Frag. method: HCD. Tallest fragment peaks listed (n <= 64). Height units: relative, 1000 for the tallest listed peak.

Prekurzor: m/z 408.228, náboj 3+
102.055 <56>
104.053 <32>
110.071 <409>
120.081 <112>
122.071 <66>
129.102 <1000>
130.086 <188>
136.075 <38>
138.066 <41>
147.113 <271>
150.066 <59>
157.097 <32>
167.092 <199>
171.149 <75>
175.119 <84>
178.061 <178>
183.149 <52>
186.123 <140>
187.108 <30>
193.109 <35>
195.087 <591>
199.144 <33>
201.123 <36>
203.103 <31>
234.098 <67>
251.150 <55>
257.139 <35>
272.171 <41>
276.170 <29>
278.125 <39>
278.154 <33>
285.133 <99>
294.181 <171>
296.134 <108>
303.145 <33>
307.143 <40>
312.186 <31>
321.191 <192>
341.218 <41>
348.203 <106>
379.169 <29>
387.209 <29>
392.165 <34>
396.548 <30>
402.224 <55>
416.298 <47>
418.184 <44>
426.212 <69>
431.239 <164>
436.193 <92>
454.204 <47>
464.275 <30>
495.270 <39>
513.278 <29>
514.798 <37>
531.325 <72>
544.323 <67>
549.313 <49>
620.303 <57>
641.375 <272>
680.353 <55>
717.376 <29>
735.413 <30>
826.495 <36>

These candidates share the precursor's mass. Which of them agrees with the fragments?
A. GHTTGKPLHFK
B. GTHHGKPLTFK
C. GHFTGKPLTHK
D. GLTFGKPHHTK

The answer is A, GHTTGKPLHFK. b and y ions matched in the spectrum: 12 for A, 4 for B, 3 for C and 1 for D.

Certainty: 99%
Annotated peaks: {"110.071": "imm(H)", "120.081": "imm(F)", "129.102": "y1-H2O", "130.086": "y1-NH3", "147.113": "y1", "167.092": "a2", "186.123": "int. GK", "195.087": "b2", "203.103": "int. TT", "251.150": "int. LH", "257.139": "int. HF-CO", "276.170": "y2-H2O", "278.125": "b3-H2O", "285.133": "int. HF", "294.181": "y2", "296.134": "b3", "321.191": "y5^2+", "348.203": "int. PLH", "379.169": "b4-H2O", "402.224": "precursor-H2O^3+", "426.212": "a5", "431.239": "y3", "436.193": "b5-H2O", "454.204": "b5", "464.275": "y8^2+", "495.270": "int. PLHF", "514.798": "y9^2+", "544.323": "y4", "641.375": "y5", "826.495": "y7"}